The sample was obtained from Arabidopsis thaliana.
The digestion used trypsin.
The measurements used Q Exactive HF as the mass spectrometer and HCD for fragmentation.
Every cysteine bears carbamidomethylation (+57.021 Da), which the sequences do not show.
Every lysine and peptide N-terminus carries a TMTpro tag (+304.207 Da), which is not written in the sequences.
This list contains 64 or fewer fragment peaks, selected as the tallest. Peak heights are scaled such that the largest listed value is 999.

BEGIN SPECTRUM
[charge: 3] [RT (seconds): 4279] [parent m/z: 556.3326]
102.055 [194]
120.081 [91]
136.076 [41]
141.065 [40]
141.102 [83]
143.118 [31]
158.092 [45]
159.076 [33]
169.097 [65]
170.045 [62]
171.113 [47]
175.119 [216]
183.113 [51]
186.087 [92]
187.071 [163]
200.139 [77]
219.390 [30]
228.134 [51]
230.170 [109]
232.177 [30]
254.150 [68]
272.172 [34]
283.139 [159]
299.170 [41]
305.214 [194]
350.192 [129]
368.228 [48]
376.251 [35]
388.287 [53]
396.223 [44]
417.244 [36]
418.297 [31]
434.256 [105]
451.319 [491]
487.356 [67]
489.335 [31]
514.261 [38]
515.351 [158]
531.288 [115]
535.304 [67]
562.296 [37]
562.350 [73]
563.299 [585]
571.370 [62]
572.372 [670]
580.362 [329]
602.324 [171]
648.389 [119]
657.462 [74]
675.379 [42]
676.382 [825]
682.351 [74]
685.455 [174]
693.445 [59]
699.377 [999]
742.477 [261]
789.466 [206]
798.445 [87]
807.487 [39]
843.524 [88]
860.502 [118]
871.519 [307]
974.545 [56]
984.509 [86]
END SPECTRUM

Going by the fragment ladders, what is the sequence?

The 3+ precursor at m/z 556.3326 corresponds to a neutral mass of 1665.976 Da.

From the C-terminus, the y series, with water plus one proton (19.018) as its origin:
y1 451.319: +432.301 = K(+304.21)
y2 580.362: +129.043 = E
y3 693.445: +113.083 = L/I
y4 807.487: +114.042 = N
Mass difference, last y ion to MH+: 859.50 = a stretch that the mass alone does not identify

b series | from N-terminus | start H+ (1.007):
b1 434.256: +433.249 = E with the terminal +304.21
b2 563.299: +129.043 = E
b3 676.382: +113.083 = L/I
b4 789.466: +113.084 = L/I
b5 860.502: +71.036 = A
b6 974.545: +114.043 = N
Final b -> MH+ less water: 674.43 = a stretch that the mass alone does not identify

The spectrum matches EEIIANLEK, whose calculated mass is 1665.980 Da. The mass differences alone cannot distinguish L from I.

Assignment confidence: very high
Peaks accounted for: {"102.055": "E immonium", "299.170": "int(IAN)", "305.214": "tag ion", "434.256": "b1", "451.319": "y1", "535.304": "a2", "562.350": "y2-H2O", "563.299": "b2", "580.362": "y2", "648.389": "a3", "676.382": "b3", "693.445": "y3", "789.466": "b4", "807.487": "y4", "860.502": "b5", "974.545": "b6"}